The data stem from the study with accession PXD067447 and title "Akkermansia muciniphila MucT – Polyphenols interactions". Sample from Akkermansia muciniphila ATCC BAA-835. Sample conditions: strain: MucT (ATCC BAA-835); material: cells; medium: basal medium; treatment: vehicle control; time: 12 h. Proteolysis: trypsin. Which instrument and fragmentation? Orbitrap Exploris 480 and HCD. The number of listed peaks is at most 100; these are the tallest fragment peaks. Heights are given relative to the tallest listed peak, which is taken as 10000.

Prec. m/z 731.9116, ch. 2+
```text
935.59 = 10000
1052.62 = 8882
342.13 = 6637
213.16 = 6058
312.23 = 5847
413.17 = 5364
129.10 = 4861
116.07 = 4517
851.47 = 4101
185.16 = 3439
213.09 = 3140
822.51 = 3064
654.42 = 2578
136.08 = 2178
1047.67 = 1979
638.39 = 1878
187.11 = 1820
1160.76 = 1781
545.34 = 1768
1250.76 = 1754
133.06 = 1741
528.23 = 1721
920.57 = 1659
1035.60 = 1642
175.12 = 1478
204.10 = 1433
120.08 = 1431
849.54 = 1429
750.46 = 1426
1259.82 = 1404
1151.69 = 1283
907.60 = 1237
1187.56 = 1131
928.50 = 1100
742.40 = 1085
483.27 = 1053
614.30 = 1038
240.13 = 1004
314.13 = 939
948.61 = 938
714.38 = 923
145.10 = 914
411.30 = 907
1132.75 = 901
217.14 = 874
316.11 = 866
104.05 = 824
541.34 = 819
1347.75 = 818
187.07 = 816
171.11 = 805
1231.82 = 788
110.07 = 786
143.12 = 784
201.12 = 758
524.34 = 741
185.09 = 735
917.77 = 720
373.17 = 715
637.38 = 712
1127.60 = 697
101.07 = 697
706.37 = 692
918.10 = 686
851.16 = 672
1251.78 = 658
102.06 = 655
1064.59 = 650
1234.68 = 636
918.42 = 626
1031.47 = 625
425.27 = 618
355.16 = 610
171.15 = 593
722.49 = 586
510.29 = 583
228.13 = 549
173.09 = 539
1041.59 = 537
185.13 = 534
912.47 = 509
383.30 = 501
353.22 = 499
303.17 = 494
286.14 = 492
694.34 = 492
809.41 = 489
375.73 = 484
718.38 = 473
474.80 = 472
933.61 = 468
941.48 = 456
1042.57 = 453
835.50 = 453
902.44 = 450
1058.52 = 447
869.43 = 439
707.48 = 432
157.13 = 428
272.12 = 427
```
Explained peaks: 935.59 (b9) | 342.13 (int PDE) | 413.17 (y4-H2O) | 116.07 (y1) | 822.51 (b8) | 654.42 (b6) | 187.11 (y2) | 528.23 (y5) | 907.60 (a9) | 316.11 (int DEA) | 541.34 (b5) | 1347.75 (b13) | 637.38 (b6-NH3) | 102.06 (imm. E) | 185.13 (b2) | 694.34 (y7-H2O) | 809.41 (y8) | 157.13 (a2)
Best candidate: ALLKDLPALPDEAP
Assignment confidence: firm
Modified residues: none
Elemental formula: C67H111N15O21
Calculated mass: 1461.8079 Da
Precursor mass error: +0.5 ppm
Bonds covered: 7 of 13
Protein: Uncharacterized protein (Amuc_1128, B2UR69)
Residues: 74-87
Species: Akkermansia muciniphila
Measured neutral mass: 1461.809 Da
Probable co-eluting peptide: VIVVPGRLVNIVAN (2+, m/z 731.96): 133.06 (y1) | 204.10 (y2) | 213.16 (b2) | 303.17 (y3) | 312.23 (b3) | 411.30 (b4) | 1047.67 (b10) | 1052.62 (y10) | 1151.69 (y11) | 1160.76 (b11) | 1250.76 (y12) | 1259.82 (b12)